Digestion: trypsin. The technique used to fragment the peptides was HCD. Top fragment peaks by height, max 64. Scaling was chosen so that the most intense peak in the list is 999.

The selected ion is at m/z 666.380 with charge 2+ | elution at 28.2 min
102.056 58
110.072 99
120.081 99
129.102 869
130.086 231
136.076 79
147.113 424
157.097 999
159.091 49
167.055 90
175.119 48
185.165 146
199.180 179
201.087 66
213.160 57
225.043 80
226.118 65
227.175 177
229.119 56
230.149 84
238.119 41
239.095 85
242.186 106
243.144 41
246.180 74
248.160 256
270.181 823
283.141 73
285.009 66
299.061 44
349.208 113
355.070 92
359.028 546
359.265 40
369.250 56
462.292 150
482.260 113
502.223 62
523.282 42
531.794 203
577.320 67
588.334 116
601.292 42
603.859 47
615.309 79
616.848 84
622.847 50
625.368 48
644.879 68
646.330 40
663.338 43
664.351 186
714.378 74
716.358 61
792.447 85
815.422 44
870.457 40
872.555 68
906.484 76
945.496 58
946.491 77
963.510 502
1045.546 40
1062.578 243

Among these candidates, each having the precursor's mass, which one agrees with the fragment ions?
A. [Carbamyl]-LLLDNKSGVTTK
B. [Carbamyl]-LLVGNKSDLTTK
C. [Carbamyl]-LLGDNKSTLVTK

(B)

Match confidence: near certain, 99%
Annotation: y1 = 147.113; y2 = 248.160; y3 = 349.208; y4 = 462.292; y5 = 577.320; y6 = 664.351; y7 = 792.447; y8 = 906.484; y9 = 963.510; y9 2+ = 482.260; y10 = 1062.578; y10 2+ = 531.794; y11 2+ = 588.334; b1 = 157.097; b2 = 270.181; b3 = 369.250; y1-NH3 = 130.086; y2-H2O = 230.149; y9-H2O = 945.496; y9-NH3 = 946.491; y10-NH3 = 1045.546; a1 = 129.102; a2 = 242.186; internal-LV-CO = 185.165; internal-LV = 213.160; internal-DL = 229.119; internal-NK = 243.144